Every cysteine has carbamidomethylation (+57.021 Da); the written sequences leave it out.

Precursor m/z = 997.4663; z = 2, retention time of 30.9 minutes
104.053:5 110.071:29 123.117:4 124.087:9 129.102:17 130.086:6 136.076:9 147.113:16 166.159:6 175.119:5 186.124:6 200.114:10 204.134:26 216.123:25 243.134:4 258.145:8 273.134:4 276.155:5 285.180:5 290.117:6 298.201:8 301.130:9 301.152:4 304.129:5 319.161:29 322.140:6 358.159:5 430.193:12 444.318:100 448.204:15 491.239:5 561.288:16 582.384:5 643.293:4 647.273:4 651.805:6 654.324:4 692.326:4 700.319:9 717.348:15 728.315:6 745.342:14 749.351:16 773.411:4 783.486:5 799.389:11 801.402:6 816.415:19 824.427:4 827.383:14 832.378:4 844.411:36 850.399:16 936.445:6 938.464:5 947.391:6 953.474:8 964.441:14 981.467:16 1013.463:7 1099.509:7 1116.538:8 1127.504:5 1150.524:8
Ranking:
1. [Carbamyl]-RGQTCVVHYTGMLEDGK (very strong, 99%)
Mods: carbamylation on the N-terminus
Monoisotopic mass: 1992.9146 Da
Error: +1.7 ppm
Matched intensity: 63%
Bond coverage: 12 of 16
Order taken from the database: G2-V6
Labelled peaks: 844.411 (b7) | 319.161 (y3) | 110.071 (immonium H) | 204.134 (y2) | 816.415 (a7) | 129.102 (y1-18) | 561.288 (y5) | 981.467 (b8) | 147.113 (y1) | 749.351 (y7) | 850.399 (y8) | 717.348 (a6) | 448.204 (y4) | 827.383 (b7-17) | 745.342 (b6) | 964.441 (b8-17) | 430.193 (y4-18) | 200.114 (b1) | 301.130 (HY internal) | 136.076 (immonium Y) | 953.474 (a8) | 1150.524 (y10) | 1013.463 (y9) | 728.315 (b6-17) | 130.086 (y1-17) | 651.805 (b11^2+) | 290.117 (TGM internal) | 322.140 (YTG internal) | 186.124 (y2-18) | 304.129 (YTG-18 internal) | 491.239 (b8^2+) | 104.053 (immonium M) | 358.159 (LED internal) | 1127.504 (b9-17) | 301.152 (y3-18) | 692.326 (y6) | 243.134 (LE internal) | 273.134 (HY-28 internal) | 643.293 (b11-17^2+)

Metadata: Origin (species): Homo sapiens. Conditions of this sample: clinical group: histologically normal; time: adult; material: CD4+ T cells; extract: basic reversed-phase peptide fractionation; method: basic reversed-phase fractionation, LTQ Orbitrap Velos; fraction: 03. Digest: trypsin. Fragmentation: HCD.